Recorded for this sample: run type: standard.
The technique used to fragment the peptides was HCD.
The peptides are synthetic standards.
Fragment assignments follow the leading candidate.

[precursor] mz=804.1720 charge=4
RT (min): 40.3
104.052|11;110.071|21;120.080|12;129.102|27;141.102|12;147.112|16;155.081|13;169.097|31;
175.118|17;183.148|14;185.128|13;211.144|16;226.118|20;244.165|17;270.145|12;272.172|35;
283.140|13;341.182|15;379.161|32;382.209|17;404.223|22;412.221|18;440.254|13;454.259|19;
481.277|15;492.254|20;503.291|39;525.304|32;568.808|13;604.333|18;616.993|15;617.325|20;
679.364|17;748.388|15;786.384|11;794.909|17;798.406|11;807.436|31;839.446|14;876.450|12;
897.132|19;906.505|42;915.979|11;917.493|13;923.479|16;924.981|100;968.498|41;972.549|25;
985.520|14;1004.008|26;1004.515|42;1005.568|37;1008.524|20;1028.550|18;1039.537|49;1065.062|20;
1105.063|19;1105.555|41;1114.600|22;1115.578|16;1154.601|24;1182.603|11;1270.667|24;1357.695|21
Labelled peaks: imm(M) = 104.052; imm(H) = 110.071; y1-H2O = 129.102; a2 = 141.102; y1 = 147.112; internal PG = 155.081; b2 = 169.097; internal LP-CO = 183.148; internal AL = 185.128; internal LP = 211.144; internal PQ = 226.118; b3 = 270.145; internal PQG = 283.140; b4 = 341.182; internal PQGV = 382.209; b5 = 412.221; internal PQGVV = 481.277; internal PGSLH = 492.254; b6 = 525.304; y5 = 604.333; y17+++ = 616.993; y17+++ isotope = 617.325; y12++ = 679.364; b9 = 807.436; y15-NH3++ = 839.446; y16++ = 876.450; y26+++ = 897.132; b10 = 906.505; y17-H2O++ = 915.979; y8 = 917.493; y17++ = 924.981; y18++ = 968.498; y19++ = 1004.008; y19++ isotope = 1004.515; b11 = 1005.568; y9-NH3 = 1028.550; y20++ = 1039.537; y21++ = 1105.063; y21++ isotope = 1105.555; y22++ = 1154.601; y11 = 1270.667; y12 = 1357.695
Sequence: APTAALPQGVVMAASPGSLHSPQQLAEEATRK
How sure: strong, 95%
Modifications: none
Monoisotopic mass: 3212.6612 Da
Precursor error: -0.7 ppm
Bonds covered: 18 of 31
Residues the ladder does not order: A1-P2, P7-G9, G17-H20, P22-Q24, L25-E27, E28-R31